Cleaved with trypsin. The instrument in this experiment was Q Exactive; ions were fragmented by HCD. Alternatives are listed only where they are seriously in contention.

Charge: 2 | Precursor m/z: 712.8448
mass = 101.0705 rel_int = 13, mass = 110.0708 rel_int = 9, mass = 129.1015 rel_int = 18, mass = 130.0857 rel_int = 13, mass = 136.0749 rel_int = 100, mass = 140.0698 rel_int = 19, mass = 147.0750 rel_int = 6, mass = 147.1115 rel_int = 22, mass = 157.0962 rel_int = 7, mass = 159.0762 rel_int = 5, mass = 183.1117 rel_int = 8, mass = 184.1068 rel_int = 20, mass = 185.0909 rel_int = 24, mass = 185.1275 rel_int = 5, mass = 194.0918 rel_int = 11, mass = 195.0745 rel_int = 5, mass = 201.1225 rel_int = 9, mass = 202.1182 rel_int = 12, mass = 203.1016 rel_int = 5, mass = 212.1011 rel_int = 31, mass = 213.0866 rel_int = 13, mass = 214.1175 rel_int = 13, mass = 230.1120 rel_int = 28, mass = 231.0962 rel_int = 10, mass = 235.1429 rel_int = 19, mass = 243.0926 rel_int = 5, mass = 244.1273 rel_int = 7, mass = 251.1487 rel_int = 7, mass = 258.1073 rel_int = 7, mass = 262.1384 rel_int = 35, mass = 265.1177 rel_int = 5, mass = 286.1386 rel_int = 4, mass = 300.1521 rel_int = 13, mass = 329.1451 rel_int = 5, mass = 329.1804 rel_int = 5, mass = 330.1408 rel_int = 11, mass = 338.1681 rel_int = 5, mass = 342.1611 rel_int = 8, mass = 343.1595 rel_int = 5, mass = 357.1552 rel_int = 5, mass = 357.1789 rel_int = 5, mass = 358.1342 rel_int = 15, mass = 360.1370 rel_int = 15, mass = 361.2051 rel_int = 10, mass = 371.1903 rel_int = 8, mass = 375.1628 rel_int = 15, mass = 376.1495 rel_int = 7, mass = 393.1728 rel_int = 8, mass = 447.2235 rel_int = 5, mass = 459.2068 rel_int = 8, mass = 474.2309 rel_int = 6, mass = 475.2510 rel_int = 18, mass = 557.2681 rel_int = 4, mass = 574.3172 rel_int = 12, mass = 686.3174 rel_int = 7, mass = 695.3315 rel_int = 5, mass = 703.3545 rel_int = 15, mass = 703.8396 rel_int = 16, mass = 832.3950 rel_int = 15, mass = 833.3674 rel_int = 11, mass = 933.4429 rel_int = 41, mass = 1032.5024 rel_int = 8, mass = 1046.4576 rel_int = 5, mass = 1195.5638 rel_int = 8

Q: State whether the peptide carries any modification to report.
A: No, none.

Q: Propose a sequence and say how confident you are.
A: QTYVTEEVNVDK [0.99]

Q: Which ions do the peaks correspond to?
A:
m/z 101.0705: a1
m/z 129.1015: y1-H2O
m/z 130.0857: y1-NH3
m/z 136.0749: Y immonium
m/z 147.1115: y1
m/z 183.1117: VT-H2O internal
m/z 201.1225: VT internal
m/z 202.1182: a2
m/z 203.1016: TE-CO internal
m/z 212.1011: b2-H2O
m/z 213.0866: b2-NH3
m/z 214.1175: VN internal
m/z 230.1120: b2
m/z 231.0962: TE internal
m/z 244.1273: y2-H2O
m/z 262.1384: y2
m/z 265.1177: TY internal
m/z 329.1451: NVD internal
m/z 343.1595: EVN internal
m/z 360.1370: TEE internal
m/z 361.2051: y3
m/z 375.1628: b3-H2O
m/z 376.1495: b3-NH3
m/z 393.1728: b3
m/z 459.2068: VTEE internal
m/z 474.2309: b4-H2O
m/z 475.2510: y4
m/z 574.3172: y5
m/z 686.3174: y6-NH3
m/z 703.3545: y6
m/z 703.8396: parent-H2O²⁺
m/z 832.3950: y7
m/z 833.3674: b7-H2O
m/z 933.4429: y8
m/z 1032.5024: y9
m/z 1046.4576: b9-H2O
m/z 1195.5638: y10